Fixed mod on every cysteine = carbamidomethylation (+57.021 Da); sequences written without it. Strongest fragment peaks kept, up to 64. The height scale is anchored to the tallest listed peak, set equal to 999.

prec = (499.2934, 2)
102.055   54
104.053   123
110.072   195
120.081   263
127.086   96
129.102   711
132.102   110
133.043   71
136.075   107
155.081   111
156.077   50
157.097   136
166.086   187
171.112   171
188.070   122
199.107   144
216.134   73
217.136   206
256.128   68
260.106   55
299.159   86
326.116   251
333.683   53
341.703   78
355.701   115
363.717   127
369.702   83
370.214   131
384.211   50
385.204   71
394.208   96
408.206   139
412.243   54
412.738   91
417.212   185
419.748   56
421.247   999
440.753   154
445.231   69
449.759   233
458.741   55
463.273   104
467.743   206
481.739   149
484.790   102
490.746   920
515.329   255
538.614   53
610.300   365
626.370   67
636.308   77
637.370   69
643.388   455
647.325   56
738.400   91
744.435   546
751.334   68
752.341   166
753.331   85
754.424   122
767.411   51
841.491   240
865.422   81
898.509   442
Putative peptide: VGPTQNRIL
ID confidence: 0.99
PTMs: none | Elemental formula: C43H76N14O13 | Mass error: +0.6 ppm | Cleavages seen: 6 of 8 | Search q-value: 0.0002 | Measured neutral mass: 996.572 Da | Order not shown by the fragments: N6-I8
What each peak is: internal GP-CO (127.086); a2 (129.102); y1 (132.102); internal GP (155.081); b2 (157.097); internal PT-CO (171.112); internal PT (199.107); internal GPT (256.128); y6-H2O^2+ (363.717); y7-H2O^2+ (412.243); y7-NH3^2+ (412.738); y7^2+ (421.247); y8-H2O^2+ (440.753); y8^2+ (449.759); y4 (515.329); y5 (643.388); y6 (744.435); y7 (841.491); y8 (898.509)

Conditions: The analysed material came from Homo sapiens. Conditions of this sample: material: prefrontal cortex, sarkosyl-insoluble filament extract; clinical group: FTLD-TDP type C; extract: sarkosyl-insoluble, chymotrypsin digest; fraction: 4. The proteins were cleaved with chymotrypsin. Precursors were fragmented using HCD; instrument: Q Exactive Plus.